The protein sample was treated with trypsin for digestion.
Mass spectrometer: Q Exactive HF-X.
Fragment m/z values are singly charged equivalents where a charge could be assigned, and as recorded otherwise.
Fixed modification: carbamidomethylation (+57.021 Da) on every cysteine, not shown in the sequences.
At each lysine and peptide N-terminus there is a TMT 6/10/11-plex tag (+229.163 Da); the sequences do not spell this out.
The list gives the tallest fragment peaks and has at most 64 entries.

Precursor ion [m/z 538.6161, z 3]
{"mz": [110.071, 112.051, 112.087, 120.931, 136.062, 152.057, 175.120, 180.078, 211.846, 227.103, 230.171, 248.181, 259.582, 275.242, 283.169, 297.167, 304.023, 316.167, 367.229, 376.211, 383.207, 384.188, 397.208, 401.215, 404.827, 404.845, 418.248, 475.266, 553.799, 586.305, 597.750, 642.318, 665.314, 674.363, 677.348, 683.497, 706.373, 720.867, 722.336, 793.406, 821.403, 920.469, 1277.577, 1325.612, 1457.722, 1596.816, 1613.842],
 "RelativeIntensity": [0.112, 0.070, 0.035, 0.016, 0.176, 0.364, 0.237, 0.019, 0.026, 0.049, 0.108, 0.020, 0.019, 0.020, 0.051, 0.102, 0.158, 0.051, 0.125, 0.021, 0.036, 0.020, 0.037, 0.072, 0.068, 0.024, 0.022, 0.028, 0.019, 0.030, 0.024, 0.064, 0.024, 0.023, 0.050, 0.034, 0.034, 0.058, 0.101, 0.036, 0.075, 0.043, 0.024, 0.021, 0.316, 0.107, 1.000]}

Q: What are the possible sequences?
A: TSSCGVVHRPER (prob. 0.99)

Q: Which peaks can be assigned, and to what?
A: 1613.842 (precursor), 175.120 (y1), 110.071 (Imm-H), 230.171 (tag ion), 722.336 (b5), 821.403 (b6), 401.215 (y3), 642.318 (y11^2), 677.348 (y5-NH3), 920.469 (b7), 383.207 (y3-H2O), 793.406 (a6), 112.087 (Imm-R-NH3), 475.266 (y8^2), 665.314 (b4), 418.248 (b2), 384.188 (y3-NH3)